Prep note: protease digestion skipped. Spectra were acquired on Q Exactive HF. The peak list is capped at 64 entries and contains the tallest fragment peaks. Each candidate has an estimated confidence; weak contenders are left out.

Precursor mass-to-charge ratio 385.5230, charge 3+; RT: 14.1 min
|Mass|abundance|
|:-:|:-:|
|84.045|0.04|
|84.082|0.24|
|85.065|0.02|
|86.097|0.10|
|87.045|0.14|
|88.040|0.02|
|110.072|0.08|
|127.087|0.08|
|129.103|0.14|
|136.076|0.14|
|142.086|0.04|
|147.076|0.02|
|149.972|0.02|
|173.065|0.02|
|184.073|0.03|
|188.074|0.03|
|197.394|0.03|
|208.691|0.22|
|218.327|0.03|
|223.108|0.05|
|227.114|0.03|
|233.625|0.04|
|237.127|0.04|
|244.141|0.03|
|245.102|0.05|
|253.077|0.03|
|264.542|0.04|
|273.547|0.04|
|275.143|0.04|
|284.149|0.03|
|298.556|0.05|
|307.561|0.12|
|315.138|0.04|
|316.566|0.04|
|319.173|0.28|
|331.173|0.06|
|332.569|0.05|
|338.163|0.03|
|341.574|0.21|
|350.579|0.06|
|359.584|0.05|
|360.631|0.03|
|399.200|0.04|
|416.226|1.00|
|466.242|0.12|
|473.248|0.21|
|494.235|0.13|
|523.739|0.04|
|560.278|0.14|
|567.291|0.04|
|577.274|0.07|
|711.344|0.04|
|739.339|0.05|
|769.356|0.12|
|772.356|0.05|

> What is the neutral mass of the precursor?
The value is 1153.547 Da, the product of (m/z − 1.00728) and 3.

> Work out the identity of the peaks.
y3 +GSR 319.173
y4 +P 416.226
y5 +G 473.248
y5(2+) 237.127
y6 +S 560.278
b2 +SR 244.141
b3 +S 331.173
b4 +Y 494.235
b7 +TSG 739.339
y4-17 399.200
b2-17 227.114
b5-18 577.274
a4 466.242
a7 711.344
immonium Y 136.076

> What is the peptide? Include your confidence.
SRSYTSGPGSR
Confidence in the match: 0.99